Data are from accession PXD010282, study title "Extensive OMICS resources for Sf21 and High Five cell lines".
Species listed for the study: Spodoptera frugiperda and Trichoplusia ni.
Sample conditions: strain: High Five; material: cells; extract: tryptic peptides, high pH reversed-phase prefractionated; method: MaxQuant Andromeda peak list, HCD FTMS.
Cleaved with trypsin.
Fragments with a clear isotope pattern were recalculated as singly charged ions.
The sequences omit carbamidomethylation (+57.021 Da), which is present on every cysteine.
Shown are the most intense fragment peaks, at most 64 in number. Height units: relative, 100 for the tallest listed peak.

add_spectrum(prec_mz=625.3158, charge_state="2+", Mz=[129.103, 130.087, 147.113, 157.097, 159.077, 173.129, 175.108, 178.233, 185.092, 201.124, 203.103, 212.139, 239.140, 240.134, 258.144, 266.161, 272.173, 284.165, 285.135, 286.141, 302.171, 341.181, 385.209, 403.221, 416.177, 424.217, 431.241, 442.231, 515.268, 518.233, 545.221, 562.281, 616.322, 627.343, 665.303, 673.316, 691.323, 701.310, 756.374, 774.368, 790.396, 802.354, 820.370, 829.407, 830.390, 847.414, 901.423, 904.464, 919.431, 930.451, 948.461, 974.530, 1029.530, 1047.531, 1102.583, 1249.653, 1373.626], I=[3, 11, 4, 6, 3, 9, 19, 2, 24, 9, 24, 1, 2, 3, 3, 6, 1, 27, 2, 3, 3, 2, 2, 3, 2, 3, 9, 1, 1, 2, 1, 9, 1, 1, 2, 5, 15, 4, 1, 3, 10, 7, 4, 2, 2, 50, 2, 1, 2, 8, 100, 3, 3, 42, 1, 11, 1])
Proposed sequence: TTVTGVEMFHK
Posterior probability: 0.99
Modifications: none
Molecular formula: C55H88N14O17S
Theoretical neutral mass: 1248.6173 Da
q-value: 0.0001
Explained peaks: 129.10: y1-H2O | 130.09: y1-NH3 | 147.11: y1 | 157.10: int. GV | 159.08: int. TG | 173.13: int. TV-CO | 175.11: a2 | 185.09: b2-H2O | 201.12: int. TV | 203.10: b2 | 240.13: int. VTG-H2O | 258.14: int. VTG | 266.16: y2-H2O | 285.14: int. FH | 286.14: int. GVE | 302.17: b3 | 385.21: b4-H2O | 403.22: b4 | 416.18: int. MFH | 431.24: y3 | 442.23: b5-H2O | 515.27: y9-H2O 2+ | 545.22: int. EMFH | 562.28: y4 | 673.32: y5-H2O | 691.32: y5 | 790.40: y6 | 829.41: y7-H2O | 830.39: y7-NH3 | 847.41: y7 | 930.45: y8-H2O | 948.46: y8 | 1047.53: y9